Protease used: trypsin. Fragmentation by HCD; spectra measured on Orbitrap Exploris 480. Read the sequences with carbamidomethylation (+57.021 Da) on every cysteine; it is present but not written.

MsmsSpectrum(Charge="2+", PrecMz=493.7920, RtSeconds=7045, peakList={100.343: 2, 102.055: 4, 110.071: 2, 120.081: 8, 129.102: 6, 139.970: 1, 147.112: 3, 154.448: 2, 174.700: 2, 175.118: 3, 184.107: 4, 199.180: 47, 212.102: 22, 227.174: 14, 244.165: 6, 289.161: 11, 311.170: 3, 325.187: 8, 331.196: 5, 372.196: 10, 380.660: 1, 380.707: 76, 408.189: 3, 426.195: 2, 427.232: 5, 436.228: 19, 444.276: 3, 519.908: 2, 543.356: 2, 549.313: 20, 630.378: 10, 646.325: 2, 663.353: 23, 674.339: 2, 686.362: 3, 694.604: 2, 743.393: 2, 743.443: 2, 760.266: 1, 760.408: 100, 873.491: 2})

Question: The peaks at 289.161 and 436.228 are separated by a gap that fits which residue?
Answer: The match is phenylalanine (F): gap 147.067, residue mass 147.068.

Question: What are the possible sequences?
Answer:
#1 IIPNLFGGR (90%)
#2 LIPNIFGGR (10%)

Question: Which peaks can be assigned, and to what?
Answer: 120.081 immonium F | 175.118 y1 | 184.107 PN-CO internal | 199.180 a2 | 212.102 PN internal | 227.174 b2 | 289.161 y3 | 325.187 IPN internal | 372.196 y7-NH3++ | 380.707 y7++ | 436.228 y4 | 549.313 y5 | 646.325 y6-NH3 | 663.353 y6 | 760.408 y7 | 873.491 y8

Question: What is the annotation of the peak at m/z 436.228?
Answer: m/z 436.228 corresponds to y4, i.e. the last 4 residues (FGGR), charge 1+.

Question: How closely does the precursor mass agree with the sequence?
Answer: Using the theoretical m/z of 493.7927, one obtains an error of -1.5 ppm.

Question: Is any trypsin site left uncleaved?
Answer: It has none.